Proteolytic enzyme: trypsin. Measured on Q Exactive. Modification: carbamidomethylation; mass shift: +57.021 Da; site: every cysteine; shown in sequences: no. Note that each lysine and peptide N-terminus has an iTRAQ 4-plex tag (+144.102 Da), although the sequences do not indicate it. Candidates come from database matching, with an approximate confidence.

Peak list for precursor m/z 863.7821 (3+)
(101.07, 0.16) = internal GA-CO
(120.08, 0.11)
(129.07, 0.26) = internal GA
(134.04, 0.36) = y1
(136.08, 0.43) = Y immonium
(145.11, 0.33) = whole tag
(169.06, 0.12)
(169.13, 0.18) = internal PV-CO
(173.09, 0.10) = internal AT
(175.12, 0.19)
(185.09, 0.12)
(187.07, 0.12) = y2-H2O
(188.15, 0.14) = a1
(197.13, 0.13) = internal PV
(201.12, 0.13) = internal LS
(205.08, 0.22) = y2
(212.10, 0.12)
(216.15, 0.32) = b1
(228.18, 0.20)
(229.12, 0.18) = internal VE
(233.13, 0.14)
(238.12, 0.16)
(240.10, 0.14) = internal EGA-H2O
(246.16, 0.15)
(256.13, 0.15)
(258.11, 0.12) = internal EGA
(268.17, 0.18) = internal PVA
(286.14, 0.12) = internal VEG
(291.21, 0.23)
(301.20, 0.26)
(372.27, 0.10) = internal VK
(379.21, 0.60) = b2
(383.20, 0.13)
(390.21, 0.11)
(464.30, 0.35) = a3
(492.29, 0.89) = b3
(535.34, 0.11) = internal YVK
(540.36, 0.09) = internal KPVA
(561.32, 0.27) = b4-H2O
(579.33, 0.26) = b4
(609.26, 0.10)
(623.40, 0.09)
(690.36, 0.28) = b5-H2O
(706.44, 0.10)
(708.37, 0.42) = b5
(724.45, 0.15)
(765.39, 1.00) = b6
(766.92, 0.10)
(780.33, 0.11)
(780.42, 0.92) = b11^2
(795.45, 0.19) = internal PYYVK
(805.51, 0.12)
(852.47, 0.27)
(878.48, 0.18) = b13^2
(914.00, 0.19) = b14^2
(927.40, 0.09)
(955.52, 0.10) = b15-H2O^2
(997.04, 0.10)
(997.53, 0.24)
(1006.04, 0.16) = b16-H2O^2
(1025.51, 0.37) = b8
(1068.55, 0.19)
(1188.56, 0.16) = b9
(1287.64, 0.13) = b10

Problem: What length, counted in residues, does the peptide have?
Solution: Number of residues: 22.

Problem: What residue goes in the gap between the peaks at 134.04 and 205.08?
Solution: The step is 71.04; alanine (A) has residue mass 71.04 and matches it.

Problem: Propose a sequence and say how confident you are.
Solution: AYLSEGPYYVKPVATTAVEGAD 99%